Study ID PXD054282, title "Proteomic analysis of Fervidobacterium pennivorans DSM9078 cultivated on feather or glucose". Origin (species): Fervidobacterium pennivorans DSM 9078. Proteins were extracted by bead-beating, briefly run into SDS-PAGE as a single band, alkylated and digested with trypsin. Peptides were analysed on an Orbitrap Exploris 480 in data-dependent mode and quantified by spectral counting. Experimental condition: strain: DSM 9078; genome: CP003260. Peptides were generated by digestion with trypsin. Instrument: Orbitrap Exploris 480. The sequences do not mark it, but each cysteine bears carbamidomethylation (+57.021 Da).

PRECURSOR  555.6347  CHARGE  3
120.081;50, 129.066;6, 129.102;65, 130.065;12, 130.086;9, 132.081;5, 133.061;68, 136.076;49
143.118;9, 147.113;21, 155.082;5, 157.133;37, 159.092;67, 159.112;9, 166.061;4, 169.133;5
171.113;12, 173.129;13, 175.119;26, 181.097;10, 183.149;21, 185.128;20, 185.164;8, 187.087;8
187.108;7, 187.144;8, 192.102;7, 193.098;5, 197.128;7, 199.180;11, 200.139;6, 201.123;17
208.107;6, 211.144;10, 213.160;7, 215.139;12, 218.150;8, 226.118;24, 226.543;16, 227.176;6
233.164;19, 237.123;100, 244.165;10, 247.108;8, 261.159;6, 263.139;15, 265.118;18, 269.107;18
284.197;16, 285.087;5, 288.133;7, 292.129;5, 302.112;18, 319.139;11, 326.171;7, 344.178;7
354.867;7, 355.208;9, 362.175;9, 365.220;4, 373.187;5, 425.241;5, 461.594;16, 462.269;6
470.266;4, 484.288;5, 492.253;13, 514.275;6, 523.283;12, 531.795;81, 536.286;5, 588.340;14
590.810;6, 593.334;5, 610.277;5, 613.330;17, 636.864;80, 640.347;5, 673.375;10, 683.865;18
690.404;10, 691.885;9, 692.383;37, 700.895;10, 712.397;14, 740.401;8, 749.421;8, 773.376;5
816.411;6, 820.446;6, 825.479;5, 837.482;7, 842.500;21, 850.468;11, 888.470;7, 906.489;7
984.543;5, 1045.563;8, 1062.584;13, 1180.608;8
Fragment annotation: 175.119 -> y1 | 690.404 -> y5 | 1062.584 -> y8 | 531.795 -> y8^2 | 588.340 -> y9^2 | 636.864 -> y10^2 | 700.895 -> y11^2 | 265.118 -> b2 | 673.375 -> y5-17 | 820.446 -> y6-17 | 1045.563 -> y8-17 | 523.283 -> y8-17^2 | 692.383 -> y11-17^2 | 247.108 -> b2-18 | 237.123 -> a2 | 373.187 -> int. PQF | 120.081 -> imm. F | 136.076 -> imm. Y
Suggested sequence: TYQPLPQFPYVRR
Est. probability: 99%
Modifications: none; Molecular formula: C79H117N21O19; Monoisotopic mass: 1663.8835 Da; Cleavages seen: 6 of 12; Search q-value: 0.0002; Protein: Phenylalanine--tRNA ligase beta subunit (pheT, H9UCZ5); Order not fixed by the main ion series: T1-Y2, P6-F8, P9-R12
Likely interfering peptide: GILLVGPPGTGK (2+, m/z 554.84): 147.113 -> y1 | 171.113 -> b2 | 284.197 -> b3 | 613.330 -> y7 | 712.397 -> y8 | 825.479 -> y9